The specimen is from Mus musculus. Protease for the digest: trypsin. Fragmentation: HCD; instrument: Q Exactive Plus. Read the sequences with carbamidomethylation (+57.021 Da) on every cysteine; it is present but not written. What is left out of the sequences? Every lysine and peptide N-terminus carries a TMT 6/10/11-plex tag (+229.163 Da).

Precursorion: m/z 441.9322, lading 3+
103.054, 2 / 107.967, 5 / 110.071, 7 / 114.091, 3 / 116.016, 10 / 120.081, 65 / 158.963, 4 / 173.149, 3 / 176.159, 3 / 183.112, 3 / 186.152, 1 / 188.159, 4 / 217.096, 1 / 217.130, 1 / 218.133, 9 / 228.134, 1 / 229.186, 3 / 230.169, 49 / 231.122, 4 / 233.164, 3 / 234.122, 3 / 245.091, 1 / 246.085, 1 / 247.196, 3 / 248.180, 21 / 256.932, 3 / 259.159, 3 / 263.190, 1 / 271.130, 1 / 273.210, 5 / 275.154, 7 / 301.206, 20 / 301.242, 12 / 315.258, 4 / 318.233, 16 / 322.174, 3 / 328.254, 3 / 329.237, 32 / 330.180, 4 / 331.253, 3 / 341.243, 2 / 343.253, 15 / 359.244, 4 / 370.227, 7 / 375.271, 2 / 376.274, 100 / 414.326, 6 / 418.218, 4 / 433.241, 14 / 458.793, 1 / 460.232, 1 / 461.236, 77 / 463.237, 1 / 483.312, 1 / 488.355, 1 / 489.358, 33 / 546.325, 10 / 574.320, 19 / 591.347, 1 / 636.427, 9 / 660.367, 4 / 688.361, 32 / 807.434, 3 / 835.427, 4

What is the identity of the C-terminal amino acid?
The residue is lysine (K).

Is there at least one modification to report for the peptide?
No modification to report.

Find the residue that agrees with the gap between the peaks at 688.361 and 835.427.
Delta = 147.066; match: phenylalanine (F) (residue mass 147.068).

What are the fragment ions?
{"376.274": "y1 +K", "489.358": "y2 +L", "636.427": "y3 +F", "301.206": "b1 +A", "461.236": "b2 +C", "574.320": "b3 +L", "688.361": "b4 +N", "835.427": "b5 +F", "359.244": "y1-NH3", "273.210": "a1", "433.241": "a2", "546.325": "a3", "660.367": "a4", "807.434": "a5", "228.134": "LN internal", "120.081": "imm F", "230.169": "intact tag"}

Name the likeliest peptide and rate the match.
* ACLNFLK - 99%

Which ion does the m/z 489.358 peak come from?
m/z 489.358 = y2; the last 2 residues (LK), charge 1+.

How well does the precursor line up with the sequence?
A theoretical m/z of 441.9335 puts the error at -2.9 ppm.

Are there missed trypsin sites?
There are none.